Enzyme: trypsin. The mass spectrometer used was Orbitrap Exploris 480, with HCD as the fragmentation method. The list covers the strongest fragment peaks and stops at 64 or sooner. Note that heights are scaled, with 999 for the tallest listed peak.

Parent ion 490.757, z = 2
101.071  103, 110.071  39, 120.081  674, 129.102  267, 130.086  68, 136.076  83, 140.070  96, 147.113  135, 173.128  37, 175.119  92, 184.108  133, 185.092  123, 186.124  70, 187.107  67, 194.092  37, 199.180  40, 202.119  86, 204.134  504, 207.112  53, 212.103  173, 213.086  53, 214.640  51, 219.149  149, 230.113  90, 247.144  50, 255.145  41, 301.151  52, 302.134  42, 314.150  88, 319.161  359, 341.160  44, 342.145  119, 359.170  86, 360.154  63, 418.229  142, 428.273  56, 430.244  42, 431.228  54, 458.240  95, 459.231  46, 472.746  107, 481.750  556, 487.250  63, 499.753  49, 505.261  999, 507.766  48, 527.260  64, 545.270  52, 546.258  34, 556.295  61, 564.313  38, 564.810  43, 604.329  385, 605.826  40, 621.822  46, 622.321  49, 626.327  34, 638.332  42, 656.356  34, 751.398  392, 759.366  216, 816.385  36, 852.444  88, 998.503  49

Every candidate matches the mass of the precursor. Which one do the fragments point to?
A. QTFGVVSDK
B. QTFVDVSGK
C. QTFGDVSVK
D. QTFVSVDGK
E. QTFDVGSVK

D, sequence QTFVSVDGK. Matched b and y ion counts: 5 for A, 7 for B, 5 for C, 9 for D and 5 for E.

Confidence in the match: 0.99
Peak identities: 505.261: y5, 120.081: imm F, 481.750: precursor-H2O 2+, 204.134: y2, 751.398: y7, 604.329: y6, 319.161: y3, 129.102: y1-H2O, 759.366: b7-H2O, 212.103: b2-H2O, 219.149: internal-FV-CO, 418.229: y4, 147.113: y1, 101.071: a1, 458.240: b4-H2O, 230.113: b2, 852.444: y8, 359.170: b3-H2O, 202.119: a2, 186.124: y2-H2O, 130.086: y1-NH3, 187.107: y2-NH3, 360.154: b3-NH3, 487.250: y5-H2O, 213.086: b2-NH3, 301.151: y3-H2O, 545.270: b5-H2O, 247.144: internal-FV, 302.134: y3-NH3, 816.385: b8-H2O, 546.258: b5-NH3